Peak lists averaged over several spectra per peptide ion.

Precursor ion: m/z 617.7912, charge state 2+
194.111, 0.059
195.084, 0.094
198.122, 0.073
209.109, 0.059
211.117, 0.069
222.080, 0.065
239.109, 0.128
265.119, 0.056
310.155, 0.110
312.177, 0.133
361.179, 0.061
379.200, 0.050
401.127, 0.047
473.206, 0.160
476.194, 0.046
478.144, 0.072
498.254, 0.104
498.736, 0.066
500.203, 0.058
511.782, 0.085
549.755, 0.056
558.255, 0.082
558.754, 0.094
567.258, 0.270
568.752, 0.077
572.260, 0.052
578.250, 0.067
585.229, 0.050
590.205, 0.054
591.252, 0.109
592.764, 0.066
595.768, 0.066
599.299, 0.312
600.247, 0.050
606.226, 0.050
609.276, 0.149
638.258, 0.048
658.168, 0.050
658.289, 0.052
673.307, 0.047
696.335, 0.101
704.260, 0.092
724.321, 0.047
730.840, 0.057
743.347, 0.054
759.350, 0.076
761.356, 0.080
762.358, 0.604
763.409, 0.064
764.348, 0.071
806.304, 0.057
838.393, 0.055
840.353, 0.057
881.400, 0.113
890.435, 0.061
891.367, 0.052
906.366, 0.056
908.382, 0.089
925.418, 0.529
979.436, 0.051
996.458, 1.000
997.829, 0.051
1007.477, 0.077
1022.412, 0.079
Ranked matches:
  THAYYTWHR (confident)
Theoretical neutral mass: 1233.5679 Da; Matched intensity: 57%; Bond coverage: 7 of 8
Annotation: 211.12 a(2), 239.11 b(2), 265.12 int(YT), 310.16 b(3), 312.18 y(2), 473.21 b(4), 498.25 y(3), 498.74 y(7)²⁺, 558.26 y(8)-H2O²⁺, 558.75 y(8)-NH3²⁺, 567.26 y(8)²⁺, 599.30 y(4), 609.28 parent-NH3²⁺, 762.36 y(5), 908.38 y(6)-NH3, 925.42 y(6), 979.44 y(7)-NH3, 996.46 y(7)

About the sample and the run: The material is from Zea mays. The data were collected using CID fragmentation.